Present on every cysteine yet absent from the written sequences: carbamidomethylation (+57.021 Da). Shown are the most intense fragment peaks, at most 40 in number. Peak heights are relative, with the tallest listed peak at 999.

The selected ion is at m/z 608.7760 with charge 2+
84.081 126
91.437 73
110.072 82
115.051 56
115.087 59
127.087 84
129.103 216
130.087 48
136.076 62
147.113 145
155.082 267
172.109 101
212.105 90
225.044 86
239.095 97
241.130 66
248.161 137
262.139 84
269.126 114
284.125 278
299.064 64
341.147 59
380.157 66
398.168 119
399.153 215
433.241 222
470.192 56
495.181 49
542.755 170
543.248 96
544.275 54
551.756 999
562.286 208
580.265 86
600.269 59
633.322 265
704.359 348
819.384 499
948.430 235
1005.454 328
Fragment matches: 84.081 = Imm-K-NH3, 115.051 = b2, 127.087 = internal-GP-CO, 129.103 = y1-H2O, 130.087 = y1-NH3, 147.113 = y1, 155.082 = internal-GP, 212.105 = b3, 241.130 = a4, 248.161 = y2, 269.126 = b4, 284.125 = internal-PGE, 341.147 = internal-GPGE, 380.157 = b5-H2O, 398.168 = b5, 399.153 = internal-PGED, 433.241 = y4, 470.192 = internal-PGEDA, 495.181 = b6-H2O, 542.755 = y11-H2O++, 543.248 = y11-NH3++, 544.275 = y5-H2O, 551.756 = y11++, 562.286 = y5, 580.265 = y12++, 600.269 = precursor-NH3++, 633.322 = y6, 704.359 = y7, 819.384 = y8, 948.430 = y9, 1005.454 = y10
Possible sequences: {"GGPGEDAAEGQTK": 0.99}
Mods: none | Calculated monoisotopic mass: 1215.5368 Da | Precursor error: +0.6 ppm | Intensity explained: 89% | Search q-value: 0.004 | Neutral mass: 1215.537 Da | Stretches of unproven order: G10-Q11

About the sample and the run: The biological material was derived from Mus musculus. Conditions of this sample: strain: B16F10; material: cells; genotype: stable expression of TurboID-MFN2; extract: streptavidin pull-down of biotinylated proteins. Proteins were proteolysed with trypsin. Recorded with HCD fragmentation (instrument: Q Exactive).